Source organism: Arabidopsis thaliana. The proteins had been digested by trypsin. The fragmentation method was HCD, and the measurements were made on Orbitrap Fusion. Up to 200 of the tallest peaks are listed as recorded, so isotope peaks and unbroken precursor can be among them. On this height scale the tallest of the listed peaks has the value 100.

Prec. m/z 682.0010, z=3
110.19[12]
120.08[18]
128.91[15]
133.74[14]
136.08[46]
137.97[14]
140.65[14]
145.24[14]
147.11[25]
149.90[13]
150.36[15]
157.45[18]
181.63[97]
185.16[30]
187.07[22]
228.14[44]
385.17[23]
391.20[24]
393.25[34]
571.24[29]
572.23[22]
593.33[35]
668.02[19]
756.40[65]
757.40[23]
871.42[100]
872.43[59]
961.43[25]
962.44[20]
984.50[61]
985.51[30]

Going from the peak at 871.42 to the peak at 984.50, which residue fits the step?
The distance between the peaks is 113.08, which fits the residue mass of leucine or isoleucine (L/I), 113.08.

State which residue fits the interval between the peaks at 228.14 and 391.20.
The spacing of 163.06 matches tyrosine (Y), whose residue mass is 163.06.

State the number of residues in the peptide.
Peptide length = 18 residues.

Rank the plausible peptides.
VQYPGTEGEVLDYAEFVK (high)

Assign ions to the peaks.
147.11  y1+
393.25  y3+
593.33  y5+
756.40  y6+
871.42  y7+
984.50  y8+
228.14  b2+
391.20  b3+
961.43  b9+
187.07  internal-EG
385.17  internal-PGTE
571.24  internal-PGTEGE
120.08  imm F
136.08  imm Y
757.40  y6+ isotope
872.43  y7+ isotope
962.44  b9+ isotope
985.51  y8+ isotope

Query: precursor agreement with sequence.
Calc. m/z 682.0018, error -1.2 ppm.

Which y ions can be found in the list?
y1, y3, y5, y6, y7 and y8.